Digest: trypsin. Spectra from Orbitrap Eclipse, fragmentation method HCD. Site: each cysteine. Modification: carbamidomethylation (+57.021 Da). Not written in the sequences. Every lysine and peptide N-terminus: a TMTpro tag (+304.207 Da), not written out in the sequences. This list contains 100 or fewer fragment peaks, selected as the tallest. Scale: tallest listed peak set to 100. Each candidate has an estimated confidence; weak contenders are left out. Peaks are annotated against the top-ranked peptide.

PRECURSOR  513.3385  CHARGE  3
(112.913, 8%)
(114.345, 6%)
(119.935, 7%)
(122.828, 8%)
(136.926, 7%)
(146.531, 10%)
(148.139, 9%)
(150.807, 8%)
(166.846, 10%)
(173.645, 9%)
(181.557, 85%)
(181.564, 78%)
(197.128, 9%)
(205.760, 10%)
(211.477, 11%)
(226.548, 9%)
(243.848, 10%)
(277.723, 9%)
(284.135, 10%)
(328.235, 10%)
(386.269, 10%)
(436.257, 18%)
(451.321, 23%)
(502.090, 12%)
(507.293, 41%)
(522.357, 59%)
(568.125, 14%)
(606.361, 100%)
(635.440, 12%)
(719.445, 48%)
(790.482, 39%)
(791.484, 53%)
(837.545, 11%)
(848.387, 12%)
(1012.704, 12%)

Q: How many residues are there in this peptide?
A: A total of 9 residues.

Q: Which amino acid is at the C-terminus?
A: K, that is, lysine.

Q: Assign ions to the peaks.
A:
mz,ion
436.257,b1
451.321,y1
507.293,b2
522.357,y2
606.361,b3
635.440,y3
719.445,b4
790.482,b5

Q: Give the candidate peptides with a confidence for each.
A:
- MAVLALLAK | secure, 99%

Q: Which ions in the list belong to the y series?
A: y1, y2 and y3.

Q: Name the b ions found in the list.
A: b1, b2, b3, b4 and b5.

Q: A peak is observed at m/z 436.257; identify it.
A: m/z 436.257 corresponds to b1, i.e. the first residue (M), charge 1+.

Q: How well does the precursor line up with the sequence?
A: The mass error is +0.9 ppm, as the calculated m/z is 513.3380.